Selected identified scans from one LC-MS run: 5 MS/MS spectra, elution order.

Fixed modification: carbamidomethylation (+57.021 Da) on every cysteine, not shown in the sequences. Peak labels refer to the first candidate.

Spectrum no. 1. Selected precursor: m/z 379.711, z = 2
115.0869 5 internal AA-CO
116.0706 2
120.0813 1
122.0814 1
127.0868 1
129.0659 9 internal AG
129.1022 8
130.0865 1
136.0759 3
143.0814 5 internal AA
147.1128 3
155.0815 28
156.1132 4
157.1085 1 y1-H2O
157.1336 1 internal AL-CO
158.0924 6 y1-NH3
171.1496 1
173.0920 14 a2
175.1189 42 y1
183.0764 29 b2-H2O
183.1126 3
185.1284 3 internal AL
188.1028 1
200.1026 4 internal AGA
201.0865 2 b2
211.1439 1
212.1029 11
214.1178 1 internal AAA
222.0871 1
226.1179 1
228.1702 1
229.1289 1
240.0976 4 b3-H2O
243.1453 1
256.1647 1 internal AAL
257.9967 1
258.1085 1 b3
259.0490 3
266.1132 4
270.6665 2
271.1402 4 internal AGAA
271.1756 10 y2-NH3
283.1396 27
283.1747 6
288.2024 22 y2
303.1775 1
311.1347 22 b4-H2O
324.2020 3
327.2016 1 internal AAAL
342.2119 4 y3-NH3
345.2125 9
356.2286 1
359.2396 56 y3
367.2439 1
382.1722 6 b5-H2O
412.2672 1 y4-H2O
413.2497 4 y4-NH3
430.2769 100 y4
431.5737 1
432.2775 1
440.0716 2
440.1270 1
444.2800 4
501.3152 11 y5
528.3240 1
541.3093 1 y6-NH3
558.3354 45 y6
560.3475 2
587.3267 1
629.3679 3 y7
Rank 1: EAGAAALR
Confidence in the match: confident
Elemental formula: C31H55N11O11
Order taken from the database: none

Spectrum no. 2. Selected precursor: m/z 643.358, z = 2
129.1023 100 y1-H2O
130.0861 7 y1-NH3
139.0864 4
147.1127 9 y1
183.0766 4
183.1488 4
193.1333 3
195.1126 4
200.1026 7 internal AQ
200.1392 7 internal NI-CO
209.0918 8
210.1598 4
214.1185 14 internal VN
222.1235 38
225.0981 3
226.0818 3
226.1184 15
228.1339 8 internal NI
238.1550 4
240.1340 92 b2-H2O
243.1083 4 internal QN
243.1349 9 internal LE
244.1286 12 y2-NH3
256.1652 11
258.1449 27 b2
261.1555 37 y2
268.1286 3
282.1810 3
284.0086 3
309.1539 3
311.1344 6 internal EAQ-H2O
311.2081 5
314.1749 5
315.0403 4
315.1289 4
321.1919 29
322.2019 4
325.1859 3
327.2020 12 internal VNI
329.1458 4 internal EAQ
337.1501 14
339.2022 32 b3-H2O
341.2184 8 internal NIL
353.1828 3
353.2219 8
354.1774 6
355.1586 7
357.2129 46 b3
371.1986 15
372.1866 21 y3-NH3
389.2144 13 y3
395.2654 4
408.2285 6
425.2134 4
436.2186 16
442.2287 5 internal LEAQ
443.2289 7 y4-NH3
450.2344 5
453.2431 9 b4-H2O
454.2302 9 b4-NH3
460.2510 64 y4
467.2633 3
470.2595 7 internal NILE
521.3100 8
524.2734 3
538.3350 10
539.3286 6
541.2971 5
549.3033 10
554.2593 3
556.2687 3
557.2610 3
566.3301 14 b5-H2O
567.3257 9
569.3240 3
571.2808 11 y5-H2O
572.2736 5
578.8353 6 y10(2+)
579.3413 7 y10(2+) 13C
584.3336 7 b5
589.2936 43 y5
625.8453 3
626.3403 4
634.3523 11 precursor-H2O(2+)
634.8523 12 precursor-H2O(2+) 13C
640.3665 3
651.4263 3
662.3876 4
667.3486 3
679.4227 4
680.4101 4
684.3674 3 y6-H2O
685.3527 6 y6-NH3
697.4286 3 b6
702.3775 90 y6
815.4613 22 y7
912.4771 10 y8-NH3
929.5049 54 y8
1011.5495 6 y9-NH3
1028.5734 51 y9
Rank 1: EKVNILEAQNK
Confidence in the match: confident
Elemental formula: C55H96N16O19
Order taken from the database: none

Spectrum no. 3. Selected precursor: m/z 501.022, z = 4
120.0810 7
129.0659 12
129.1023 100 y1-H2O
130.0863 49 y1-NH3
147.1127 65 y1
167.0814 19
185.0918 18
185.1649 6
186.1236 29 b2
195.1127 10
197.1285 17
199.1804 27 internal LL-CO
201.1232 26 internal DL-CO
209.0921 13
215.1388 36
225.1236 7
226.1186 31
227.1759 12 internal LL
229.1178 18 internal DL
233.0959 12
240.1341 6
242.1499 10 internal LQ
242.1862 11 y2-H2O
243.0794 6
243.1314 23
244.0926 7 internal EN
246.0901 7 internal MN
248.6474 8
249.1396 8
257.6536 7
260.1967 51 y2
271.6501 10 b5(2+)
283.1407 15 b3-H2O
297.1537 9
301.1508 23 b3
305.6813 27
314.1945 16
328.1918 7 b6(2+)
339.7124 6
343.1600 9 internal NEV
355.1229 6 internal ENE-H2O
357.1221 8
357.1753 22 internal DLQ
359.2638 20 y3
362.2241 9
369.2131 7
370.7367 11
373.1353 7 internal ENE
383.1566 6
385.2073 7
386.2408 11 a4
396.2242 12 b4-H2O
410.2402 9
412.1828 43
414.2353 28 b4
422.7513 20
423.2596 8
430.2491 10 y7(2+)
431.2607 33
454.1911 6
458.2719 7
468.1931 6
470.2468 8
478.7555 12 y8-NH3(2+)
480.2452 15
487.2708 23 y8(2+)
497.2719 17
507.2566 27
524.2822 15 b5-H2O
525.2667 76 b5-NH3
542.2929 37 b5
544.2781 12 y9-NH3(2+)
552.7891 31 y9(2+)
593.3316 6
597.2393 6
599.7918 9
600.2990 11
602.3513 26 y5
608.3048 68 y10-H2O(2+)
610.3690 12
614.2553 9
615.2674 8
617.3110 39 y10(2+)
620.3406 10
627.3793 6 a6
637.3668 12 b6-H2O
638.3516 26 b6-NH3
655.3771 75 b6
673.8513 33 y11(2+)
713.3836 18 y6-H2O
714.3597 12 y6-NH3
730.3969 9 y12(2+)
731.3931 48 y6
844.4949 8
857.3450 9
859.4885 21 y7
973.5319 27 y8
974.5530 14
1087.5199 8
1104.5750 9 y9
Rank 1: GKDLQLLEMNKENEVLK
Confidence in the match: confident
Elemental formula: C86H149N23O29S
Order taken from the database: G1-K2, N13-E14

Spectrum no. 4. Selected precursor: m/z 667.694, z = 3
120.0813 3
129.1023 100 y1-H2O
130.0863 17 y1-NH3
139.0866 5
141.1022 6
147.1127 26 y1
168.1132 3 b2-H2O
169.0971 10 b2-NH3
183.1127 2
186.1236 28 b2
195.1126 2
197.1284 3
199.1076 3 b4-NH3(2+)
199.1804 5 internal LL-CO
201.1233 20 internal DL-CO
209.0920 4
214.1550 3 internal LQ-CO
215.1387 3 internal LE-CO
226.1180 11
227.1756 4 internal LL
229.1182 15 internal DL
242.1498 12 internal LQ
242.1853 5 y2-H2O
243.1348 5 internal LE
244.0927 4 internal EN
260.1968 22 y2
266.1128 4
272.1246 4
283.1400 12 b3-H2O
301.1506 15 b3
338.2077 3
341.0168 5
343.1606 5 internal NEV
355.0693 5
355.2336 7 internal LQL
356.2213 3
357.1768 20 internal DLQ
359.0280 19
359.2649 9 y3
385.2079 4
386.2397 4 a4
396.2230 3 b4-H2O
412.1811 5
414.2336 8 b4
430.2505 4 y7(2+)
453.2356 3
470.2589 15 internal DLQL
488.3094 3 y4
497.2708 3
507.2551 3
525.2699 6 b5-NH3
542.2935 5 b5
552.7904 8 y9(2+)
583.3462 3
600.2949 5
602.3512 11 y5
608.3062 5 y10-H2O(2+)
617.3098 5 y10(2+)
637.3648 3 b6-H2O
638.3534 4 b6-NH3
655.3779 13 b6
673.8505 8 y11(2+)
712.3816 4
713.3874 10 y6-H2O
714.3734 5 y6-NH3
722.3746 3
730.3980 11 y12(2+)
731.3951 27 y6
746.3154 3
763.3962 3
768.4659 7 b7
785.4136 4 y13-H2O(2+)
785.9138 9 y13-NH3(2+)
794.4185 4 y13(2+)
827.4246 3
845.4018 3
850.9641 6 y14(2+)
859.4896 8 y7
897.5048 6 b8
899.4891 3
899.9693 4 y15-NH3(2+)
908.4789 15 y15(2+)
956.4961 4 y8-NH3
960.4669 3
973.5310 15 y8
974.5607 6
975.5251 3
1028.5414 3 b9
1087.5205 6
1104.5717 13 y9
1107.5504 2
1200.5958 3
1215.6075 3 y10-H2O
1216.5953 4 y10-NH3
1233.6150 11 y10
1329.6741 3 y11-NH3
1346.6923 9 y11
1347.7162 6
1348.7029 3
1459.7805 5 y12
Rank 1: GKDLQLLEMNKENEVLK
Confidence in the match: confident
Elemental formula: C86H149N23O29S
Order taken from the database: G1-K2

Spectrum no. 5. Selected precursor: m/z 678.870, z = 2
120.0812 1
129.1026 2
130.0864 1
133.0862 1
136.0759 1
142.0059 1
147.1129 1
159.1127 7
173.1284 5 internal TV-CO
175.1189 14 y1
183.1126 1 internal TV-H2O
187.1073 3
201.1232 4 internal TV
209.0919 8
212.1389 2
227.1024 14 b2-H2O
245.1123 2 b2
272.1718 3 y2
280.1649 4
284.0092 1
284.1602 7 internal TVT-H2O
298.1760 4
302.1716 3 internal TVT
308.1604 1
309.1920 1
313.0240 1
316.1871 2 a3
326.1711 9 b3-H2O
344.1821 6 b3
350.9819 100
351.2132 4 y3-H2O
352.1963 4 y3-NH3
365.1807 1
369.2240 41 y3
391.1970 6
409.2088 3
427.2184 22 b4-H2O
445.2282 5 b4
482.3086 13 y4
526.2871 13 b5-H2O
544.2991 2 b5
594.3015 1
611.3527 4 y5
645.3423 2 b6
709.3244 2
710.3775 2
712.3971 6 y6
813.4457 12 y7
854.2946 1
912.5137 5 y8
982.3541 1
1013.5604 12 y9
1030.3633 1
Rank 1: [Acetyl]-TTVTVTTEIPPR
Confidence in the match: confident
Elemental formula: C59H101N15O21
Order taken from the database: T1-T2

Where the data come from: Sample source (organism): Homo sapiens. Digestion enzyme: trypsin. These are HCD spectra.